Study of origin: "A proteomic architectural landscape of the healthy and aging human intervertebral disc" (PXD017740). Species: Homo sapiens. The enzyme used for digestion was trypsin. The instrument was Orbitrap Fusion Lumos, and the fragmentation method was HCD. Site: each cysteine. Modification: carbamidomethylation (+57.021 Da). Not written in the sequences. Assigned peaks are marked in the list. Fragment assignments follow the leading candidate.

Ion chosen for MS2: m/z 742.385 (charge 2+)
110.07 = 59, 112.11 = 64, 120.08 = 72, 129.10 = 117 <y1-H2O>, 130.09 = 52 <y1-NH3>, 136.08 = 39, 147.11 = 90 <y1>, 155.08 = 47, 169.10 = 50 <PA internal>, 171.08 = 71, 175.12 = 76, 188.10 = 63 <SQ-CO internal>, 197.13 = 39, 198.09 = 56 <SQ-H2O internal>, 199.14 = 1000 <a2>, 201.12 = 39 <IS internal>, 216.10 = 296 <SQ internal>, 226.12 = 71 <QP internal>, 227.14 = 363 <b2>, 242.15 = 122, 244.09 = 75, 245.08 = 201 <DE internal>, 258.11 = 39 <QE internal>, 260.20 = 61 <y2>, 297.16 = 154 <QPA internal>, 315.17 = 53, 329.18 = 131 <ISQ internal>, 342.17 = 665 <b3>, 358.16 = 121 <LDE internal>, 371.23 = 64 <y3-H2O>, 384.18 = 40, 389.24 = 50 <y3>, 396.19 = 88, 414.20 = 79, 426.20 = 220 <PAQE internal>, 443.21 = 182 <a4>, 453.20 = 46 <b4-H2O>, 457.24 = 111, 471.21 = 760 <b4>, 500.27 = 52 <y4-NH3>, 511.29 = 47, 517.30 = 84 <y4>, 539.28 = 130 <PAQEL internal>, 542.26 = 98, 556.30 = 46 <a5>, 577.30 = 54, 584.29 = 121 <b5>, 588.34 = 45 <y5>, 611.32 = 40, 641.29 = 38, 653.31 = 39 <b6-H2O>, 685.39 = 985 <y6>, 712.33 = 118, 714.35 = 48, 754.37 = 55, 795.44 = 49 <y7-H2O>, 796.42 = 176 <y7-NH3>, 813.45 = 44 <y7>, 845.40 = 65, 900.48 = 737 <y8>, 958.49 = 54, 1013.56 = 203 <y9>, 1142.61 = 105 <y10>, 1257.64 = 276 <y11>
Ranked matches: {"[Delta:H(2)C(2)]-SLDEISQPAQELK": "very likely"}
Calculated mass: 1482.7566 Da; Matched intensity: 83%; Bond coverage: 11 of 12; Protein's organism: Homo sapiens; Observed mass: 1482.755 Da; Residues the ladder does not order: S1-L2